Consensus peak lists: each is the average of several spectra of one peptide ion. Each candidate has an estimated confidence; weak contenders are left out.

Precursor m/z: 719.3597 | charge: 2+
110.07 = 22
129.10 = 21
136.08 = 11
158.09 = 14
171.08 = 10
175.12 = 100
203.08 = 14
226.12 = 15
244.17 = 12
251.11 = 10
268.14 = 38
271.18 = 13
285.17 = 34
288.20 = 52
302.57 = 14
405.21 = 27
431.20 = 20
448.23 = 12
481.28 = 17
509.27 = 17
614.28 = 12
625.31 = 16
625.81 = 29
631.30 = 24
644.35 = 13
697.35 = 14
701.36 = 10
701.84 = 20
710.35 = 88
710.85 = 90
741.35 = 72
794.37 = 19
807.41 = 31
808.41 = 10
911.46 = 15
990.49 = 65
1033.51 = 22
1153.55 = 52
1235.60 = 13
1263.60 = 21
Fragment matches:
136.08	Imm-Y
158.09	y1-NH3
175.12	y1
268.14	b2-NH3
285.17	b2
405.21	y3
431.20	b3-NH3
448.23	b3
614.28	y5-NH3
631.30	y5
644.35	b5
710.35	precursor-H2O^2+
710.85	precursor-NH3^2+
794.37	y6
807.41	b6
808.41	b6 isotope
990.49	y8
1033.51	b8
1153.55	y9
1235.60	a10
1263.60	b10
Top candidate: QRYPVYPETER, probability 99%
PTMs: none
Formula: C64H96N18O20
Bond coverage: 6 of 10

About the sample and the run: The sample comes from Escherichia coli. The experiment used HCD for fragmentation.